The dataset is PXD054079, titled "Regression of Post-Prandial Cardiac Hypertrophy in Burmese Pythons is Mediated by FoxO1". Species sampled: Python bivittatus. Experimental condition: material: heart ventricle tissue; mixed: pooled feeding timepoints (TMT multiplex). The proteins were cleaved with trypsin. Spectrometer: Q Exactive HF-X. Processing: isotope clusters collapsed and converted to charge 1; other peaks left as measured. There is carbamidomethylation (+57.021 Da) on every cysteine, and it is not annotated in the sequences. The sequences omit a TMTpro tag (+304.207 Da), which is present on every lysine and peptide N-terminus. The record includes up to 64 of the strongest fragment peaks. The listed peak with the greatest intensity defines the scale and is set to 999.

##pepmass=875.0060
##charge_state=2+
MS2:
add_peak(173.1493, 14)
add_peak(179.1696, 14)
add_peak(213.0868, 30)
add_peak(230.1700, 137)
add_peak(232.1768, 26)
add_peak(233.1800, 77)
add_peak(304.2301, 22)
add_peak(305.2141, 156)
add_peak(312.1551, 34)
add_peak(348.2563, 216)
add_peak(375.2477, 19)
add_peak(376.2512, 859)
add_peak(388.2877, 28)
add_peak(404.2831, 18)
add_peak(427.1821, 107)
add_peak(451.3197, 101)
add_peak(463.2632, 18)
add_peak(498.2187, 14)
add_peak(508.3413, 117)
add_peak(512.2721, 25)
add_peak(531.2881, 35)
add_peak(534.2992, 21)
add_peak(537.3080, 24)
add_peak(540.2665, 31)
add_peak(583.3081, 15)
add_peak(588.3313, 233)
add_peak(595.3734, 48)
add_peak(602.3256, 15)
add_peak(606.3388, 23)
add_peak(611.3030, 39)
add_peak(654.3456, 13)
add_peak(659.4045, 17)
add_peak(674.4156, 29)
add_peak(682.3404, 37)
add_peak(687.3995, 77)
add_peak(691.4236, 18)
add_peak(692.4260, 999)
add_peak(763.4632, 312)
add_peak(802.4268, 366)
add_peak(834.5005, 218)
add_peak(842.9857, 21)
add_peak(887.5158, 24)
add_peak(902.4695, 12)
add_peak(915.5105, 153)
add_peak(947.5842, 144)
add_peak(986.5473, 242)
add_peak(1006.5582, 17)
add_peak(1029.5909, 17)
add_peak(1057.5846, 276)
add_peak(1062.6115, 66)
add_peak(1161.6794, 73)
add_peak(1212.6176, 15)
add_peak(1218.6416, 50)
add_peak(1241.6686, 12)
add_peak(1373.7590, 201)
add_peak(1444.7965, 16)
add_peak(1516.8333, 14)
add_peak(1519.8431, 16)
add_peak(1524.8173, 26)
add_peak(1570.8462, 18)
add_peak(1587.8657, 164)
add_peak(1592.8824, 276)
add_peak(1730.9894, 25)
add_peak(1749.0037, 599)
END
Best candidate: APDVDIAAPSGK [very strong, 99%]
Mods: only the fixed ones
Molecular formula: C65[13C]14H131N15[15N]4O24
Calculated mass: 1747.9965 Da
Precursor mass error: +0.5 ppm
Explained intensity: 82%
Bonds covered: 10 of 11
Explained peaks: 213.0868 (PD internal), 305.2141 (whole tag), 312.1551 (PDV internal), 348.2563 (a(1)), 376.2512 (b(1)), 427.1821 (PDVD internal), 451.3197 (y(1)), 508.3413 (y(2)), 540.2665 (PDVDI internal), 588.3313 (b(3)), 595.3734 (y(3)), 611.3030 (PDVDIA internal), 659.4045 (a(4)), 674.4156 (y(4)-H2O), 687.3995 (b(4)), 692.4260 (y(4)), 763.4632 (y(5)), 802.4268 (b(5)), 834.5005 (y(6)), 887.5158 (a(6)), 915.5105 (b(6)), 947.5842 (y(7)), 986.5473 (b(7)), 1029.5909 (a(8)), 1057.5846 (b(8)), 1062.6115 (y(8)), 1161.6794 (y(9)), 1241.6686 (b(10)), 1373.7590 (y(11)), 1749.0037 (prec)